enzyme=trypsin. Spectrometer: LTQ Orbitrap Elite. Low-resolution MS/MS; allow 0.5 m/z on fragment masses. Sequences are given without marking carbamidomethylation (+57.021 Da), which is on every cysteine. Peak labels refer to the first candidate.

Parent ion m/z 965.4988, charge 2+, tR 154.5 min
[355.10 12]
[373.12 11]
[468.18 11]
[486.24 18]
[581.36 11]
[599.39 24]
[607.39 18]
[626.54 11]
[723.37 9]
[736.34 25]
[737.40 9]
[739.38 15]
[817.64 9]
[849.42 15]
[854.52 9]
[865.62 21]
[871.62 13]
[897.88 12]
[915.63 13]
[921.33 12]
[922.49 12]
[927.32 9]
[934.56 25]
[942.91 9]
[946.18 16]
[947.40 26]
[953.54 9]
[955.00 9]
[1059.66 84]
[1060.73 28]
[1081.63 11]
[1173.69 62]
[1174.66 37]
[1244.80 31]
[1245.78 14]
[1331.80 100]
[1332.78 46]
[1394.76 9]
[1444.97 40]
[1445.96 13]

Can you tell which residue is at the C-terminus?
Lysine (K).

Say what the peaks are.
607.39: y(6)
736.34: y(7) +E
849.42: y(8) +L
1059.66: y(10) +PL
1173.69: y(11) +N
1244.80: y(12) +A
1331.80: y(13) +S
1444.97: y(14) +I
373.12: b(3) +EDQ
486.24: b(4) +I
599.39: b(5) +I
871.62: b(8) +SAN
1081.63: b(10) +PL
1394.76: b(13) +LEA
355.10: b(3)-H2O
468.18: b(4)-H2O
581.36: b(5)-H2O
739.38: b(7)-H2O
854.52: b(8)-NH3
737.40: y(7) 13C
1060.73: y(10) 13C
1174.66: y(11) 13C
1245.78: y(12) 13C
1332.78: y(13) 13C
1445.96: y(14) 13C

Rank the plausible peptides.
* EDQIISANPLLEAFGNAK (99%)

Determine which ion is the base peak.
Identity of m/z 1331.80: y(13) - the last 13 residues (SANPLLEAFGNAK), charge 1+.

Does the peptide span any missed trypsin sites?
There are none.

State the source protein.
Myosin-2 (MYH2, Q9TV63), residues 220 to 237; number of other genes with the same peptide: 7.

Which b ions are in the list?
b3, b4, b5, b8, b10 and b13.